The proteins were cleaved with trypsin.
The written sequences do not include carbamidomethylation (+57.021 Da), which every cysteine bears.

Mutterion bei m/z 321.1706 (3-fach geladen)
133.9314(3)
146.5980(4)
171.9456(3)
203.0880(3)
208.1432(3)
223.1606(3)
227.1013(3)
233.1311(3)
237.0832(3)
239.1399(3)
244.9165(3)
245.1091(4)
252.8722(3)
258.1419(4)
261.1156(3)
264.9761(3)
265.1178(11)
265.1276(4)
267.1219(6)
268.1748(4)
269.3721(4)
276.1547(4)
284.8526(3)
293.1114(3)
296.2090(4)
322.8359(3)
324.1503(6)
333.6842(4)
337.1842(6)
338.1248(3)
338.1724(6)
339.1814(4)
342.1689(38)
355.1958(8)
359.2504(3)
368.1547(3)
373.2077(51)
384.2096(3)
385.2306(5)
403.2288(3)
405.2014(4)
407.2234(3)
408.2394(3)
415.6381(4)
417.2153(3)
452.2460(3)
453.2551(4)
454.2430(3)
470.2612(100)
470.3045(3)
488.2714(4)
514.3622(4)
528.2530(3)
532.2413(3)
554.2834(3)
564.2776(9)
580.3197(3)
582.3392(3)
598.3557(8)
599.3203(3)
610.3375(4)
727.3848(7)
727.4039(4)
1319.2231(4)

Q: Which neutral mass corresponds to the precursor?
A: M = (m/z − 1.00728) × 3 = 960.490 Da.

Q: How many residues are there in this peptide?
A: A total of 8 residues.

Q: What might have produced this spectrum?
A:
1) AYEKPPEK | 0.99

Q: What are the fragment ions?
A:
m/z 227.1013: internal PE
m/z 258.1419: y2-H2O+
m/z 265.1178: internal YE-CO
m/z 276.1547: y2+
m/z 293.1114: internal YE
m/z 355.1958: y3-H2O+
m/z 373.2077: y3+
m/z 452.2460: y4-H2O+
m/z 470.2612: y4+
m/z 598.3557: y5+
m/z 727.4039: y6+

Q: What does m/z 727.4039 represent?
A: m/z 727.4039: y6+, the last 6 residues (EKPPEK), charge 1+.

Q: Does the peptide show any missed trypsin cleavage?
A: There are none.